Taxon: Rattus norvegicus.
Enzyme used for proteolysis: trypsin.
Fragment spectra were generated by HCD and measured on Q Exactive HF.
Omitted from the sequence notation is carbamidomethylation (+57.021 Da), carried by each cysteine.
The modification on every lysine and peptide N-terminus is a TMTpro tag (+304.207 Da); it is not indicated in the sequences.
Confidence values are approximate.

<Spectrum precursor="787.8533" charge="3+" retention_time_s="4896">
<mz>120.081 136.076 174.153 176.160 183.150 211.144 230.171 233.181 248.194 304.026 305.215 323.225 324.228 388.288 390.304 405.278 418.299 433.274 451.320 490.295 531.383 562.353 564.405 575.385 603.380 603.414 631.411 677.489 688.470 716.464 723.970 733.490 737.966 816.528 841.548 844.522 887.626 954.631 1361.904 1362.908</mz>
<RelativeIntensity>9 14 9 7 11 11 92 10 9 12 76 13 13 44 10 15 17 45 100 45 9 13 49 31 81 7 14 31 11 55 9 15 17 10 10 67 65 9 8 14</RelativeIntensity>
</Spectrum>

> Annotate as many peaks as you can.
y(1) (451.32), y(2) (564.41), y(3) (677.49), y(5) (887.63), b(1) (433.27), b(2) (490.30), b(3) (603.38), b(4) (716.46), b(5) (844.52), b(8)^2+ (737.97), a(1) (405.28), a(3) (575.39), a(4) (688.47), a(5) (816.53), internal-PI-CO (183.15), internal-PI (211.14), internal-PII (324.23), internal-PTK (631.41), internal-PTKPI (841.55), internal-PTKPII (954.63), intact tag (305.22)

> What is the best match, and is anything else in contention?
1) QGLLQPTKPIILK (99%)

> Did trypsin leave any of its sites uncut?
None.